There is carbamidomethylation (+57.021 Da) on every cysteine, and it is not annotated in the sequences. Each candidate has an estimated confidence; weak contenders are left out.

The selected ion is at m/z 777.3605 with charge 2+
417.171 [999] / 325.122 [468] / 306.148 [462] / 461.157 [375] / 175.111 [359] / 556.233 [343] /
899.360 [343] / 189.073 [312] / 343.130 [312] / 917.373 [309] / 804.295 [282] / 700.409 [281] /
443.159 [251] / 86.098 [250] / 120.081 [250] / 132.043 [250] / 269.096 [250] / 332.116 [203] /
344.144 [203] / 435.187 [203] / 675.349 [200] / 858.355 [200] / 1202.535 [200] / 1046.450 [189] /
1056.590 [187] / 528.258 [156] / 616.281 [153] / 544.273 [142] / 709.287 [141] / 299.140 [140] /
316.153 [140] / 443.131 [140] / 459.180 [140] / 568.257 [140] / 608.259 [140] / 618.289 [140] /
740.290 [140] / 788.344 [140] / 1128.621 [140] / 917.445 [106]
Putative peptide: ETDDIDDIFALMGV
Estimated confidence: 90%
Modified residues: none; Elemental formula: C67H104N14O26S; Monoisotopic mass: 1552.6967 Da; Precursor mass error: +6.3 ppm; Bonds covered: 5 of 13; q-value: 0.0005; From protein: Nucleolus and neural progenitor protein (NEPRO, Q6NW34); Organism: Homo sapiens; Precursor neutral mass: 1552.706 Da
Assigned peaks:
* 306.148 = y3
* 461.157 = b4
* 175.111 = y2
* 556.233 = b5-H2O
* 899.360 = b8-H2O
* 917.373 = b8
* 804.295 = b7
* 86.098 = Imm-L/I
* 120.081 = Imm-F
* 1046.450 = b9-H2O

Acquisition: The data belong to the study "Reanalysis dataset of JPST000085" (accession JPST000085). The material is from Homo sapiens. Protease: trypsin. MS/MS acquired on TripleTOF 5600.